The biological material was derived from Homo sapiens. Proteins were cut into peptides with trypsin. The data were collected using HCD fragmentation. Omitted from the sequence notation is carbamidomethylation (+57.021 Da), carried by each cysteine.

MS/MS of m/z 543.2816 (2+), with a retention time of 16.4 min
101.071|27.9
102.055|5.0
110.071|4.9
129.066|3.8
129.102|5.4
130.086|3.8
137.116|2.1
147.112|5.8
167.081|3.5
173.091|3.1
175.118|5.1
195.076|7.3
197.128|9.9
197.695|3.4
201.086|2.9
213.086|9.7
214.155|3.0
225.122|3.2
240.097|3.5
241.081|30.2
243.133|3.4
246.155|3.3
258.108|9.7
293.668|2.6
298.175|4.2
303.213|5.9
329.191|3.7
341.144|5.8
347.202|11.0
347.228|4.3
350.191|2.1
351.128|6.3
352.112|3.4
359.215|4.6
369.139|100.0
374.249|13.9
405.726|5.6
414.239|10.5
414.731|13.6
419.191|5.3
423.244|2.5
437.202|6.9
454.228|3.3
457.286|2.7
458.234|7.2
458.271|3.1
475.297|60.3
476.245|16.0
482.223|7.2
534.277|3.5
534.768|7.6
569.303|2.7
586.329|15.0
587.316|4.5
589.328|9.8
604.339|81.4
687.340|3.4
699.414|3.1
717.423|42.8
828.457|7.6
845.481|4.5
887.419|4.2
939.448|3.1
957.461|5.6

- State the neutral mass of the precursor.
  That works out to 1084.549 Da: (m/z − 1.00728) × 2.

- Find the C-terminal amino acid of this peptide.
  K, that is, lysine.

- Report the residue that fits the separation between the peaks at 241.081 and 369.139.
  The difference is 128.058, which corresponds to glutamine (Q), residue mass 128.059.

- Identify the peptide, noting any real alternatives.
  (-17.03)-QEQLETARK
Confidence: 99%

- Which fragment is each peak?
  101.071 = immonium Q, 102.055 = immonium E, 129.102 = y1-H2O, 130.086 = y1-NH3, 147.112 = y1, 173.091 = internal TA, 213.086 = a2, 225.122 = internal LE-H2O, 240.097 = internal EQ-H2O, 241.081 = b2, 243.133 = internal LE, 258.108 = internal EQ, 293.668 = y5-H2O²⁺, 303.213 = y2, 329.191 = internal TAR, 341.144 = a3, 351.128 = b3-H2O, 352.112 = b3-NH3, 359.215 = y6²⁺, 369.139 = b3, 374.249 = y3, 414.239 = y7-H2O²⁺, 414.731 = y7-NH3²⁺, 423.244 = y7²⁺, 454.228 = a4, 457.286 = y4-H2O, 458.234 = internal ETAR, 458.271 = y4-NH3, 475.297 = y4, 482.223 = b4, 534.277 = precursor-H2O²⁺, 534.768 = precursor-NH3²⁺, 586.329 = y5-H2O, 587.316 = y5-NH3, 604.339 = y5, 699.414 = y6-H2O, 717.423 = y6, 828.457 = y7-NH3, 845.481 = y7, 939.448 = b8